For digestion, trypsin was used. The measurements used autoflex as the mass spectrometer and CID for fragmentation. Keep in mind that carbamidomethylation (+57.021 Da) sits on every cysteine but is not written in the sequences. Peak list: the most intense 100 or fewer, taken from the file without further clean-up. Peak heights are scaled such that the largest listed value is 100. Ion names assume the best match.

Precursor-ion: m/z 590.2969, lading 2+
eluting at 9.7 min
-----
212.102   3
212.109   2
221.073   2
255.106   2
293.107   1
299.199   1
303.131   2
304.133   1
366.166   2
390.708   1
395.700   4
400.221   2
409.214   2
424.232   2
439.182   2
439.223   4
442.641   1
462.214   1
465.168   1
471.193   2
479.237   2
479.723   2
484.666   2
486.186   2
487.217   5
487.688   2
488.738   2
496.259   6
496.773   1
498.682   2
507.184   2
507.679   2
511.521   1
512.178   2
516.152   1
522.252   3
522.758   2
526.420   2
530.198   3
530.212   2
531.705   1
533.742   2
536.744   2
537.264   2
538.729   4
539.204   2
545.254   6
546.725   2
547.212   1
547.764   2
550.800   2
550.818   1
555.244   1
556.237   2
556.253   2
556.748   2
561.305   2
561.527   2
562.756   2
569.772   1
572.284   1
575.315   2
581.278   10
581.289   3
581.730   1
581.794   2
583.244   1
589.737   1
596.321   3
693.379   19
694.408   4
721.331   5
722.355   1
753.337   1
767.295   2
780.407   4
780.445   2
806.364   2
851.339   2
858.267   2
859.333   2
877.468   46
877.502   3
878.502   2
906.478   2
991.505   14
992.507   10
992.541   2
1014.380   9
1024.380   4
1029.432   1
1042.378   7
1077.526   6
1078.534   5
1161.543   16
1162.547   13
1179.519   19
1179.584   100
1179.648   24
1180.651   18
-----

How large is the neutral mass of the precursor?
A neutral mass of 1178.579 Da follows from (m/z − 1.00728) × 2.

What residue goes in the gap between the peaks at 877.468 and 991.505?
Here the gap is 114.037, a match for asparagine (N) with its residue mass of 114.043.

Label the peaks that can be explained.
596.321 [y(5)], 693.379 [y(6)], 780.407 [y(7)], 390.708 [y(7)²⁺], 877.468 [y(8)], 991.505 [y(9)], 496.259 [y(9)²⁺], 303.131 [b(3)], 487.217 [b(5)], 721.331 [b(7)], 581.289 [parent-H2O²⁺], 1179.584 [parent], 581.794 [parent-H2O²⁺+i], 992.507 [y(9)+i]

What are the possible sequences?
  TSNPSPHLNGR | 99%

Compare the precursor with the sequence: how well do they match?
Since the calculated m/z is 590.2969, the error works out to 0.0 ppm.